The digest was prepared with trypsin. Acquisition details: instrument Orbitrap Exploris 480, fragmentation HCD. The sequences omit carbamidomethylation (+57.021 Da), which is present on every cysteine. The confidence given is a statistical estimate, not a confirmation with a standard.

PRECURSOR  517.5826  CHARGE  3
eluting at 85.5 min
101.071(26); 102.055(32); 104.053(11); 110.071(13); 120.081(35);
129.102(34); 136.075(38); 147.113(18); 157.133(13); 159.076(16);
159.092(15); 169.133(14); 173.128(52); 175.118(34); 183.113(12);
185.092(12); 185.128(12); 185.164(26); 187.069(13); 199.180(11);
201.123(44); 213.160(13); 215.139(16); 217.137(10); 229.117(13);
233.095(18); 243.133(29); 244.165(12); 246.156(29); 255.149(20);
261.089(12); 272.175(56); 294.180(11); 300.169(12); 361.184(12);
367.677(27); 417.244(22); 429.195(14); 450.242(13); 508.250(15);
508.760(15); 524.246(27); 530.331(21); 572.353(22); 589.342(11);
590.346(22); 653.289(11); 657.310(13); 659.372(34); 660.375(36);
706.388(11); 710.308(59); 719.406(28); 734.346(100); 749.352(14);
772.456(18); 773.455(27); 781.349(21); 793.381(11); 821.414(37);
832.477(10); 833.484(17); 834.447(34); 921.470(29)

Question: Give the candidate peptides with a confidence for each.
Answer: EVLEADLAGEYDAR (99%)

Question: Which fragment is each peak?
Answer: 102.055 [a1]; 136.075 [immonium Y]; 175.118 [y1]; 201.123 [a2]; 229.117 [b2]; 246.156 [y2]; 361.184 [y3]; 429.195 [LEAD internal]; 524.246 [y4]; 653.289 [y5]; 657.310 [b6]; 710.308 [y6]; 781.349 [y7]
Another precursor seems to contribute: EMIEILER/2 at m/z 516.77, with 261.089 [b2]; 417.244 [y3]; 530.331 [y4]; 659.372 [y5]; 772.456 [y6]